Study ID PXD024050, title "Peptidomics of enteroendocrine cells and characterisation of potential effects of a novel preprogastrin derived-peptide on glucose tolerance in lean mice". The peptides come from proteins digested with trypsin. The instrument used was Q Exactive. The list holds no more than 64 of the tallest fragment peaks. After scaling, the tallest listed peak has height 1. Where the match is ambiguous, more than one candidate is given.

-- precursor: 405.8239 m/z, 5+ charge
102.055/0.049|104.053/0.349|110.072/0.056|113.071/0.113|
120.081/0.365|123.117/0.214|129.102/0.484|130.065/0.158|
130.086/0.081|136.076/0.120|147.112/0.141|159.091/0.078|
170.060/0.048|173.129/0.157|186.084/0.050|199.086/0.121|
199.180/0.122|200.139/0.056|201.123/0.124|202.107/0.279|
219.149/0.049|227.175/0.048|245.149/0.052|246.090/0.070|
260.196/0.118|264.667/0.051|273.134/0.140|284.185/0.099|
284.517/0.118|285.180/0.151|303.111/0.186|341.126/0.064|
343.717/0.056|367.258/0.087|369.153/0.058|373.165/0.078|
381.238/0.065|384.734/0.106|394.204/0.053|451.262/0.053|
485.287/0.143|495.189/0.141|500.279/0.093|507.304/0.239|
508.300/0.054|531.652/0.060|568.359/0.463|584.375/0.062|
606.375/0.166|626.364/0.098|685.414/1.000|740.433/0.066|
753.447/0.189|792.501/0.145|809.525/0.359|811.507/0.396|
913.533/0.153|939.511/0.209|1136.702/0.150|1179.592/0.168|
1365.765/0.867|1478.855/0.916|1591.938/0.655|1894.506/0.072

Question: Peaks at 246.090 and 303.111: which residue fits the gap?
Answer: Measured gap 57.021 versus residue mass 57.021: a match to glycine (G).

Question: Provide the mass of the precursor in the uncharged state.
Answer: The neutral mass is 2024.083 Da, from (m/z − 1.00728) × 5.

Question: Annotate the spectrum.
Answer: [(147.112, "y1 +K"), (507.304, "y4 +GRF"), (606.375, "y5 +V"), (1136.702, "y9"), (626.364, "y10(2+) +D"), (1365.765, "y11 +N"), (1478.855, "y12 +L"), (1591.938, "y13 +L"), (246.090, "b2 +MN"), (303.111, "b3 +G"), (129.102, "y1-18"), (130.086, "y1-17"), (104.053, "imm(M)"), (120.081, "imm(F)")]

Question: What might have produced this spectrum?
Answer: MNGMLLNDRKVFVGRFK
Reliability: 99%
Runners-up: nothing close

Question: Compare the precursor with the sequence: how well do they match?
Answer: Computed m/z 405.8235, giving +0.9 ppm error.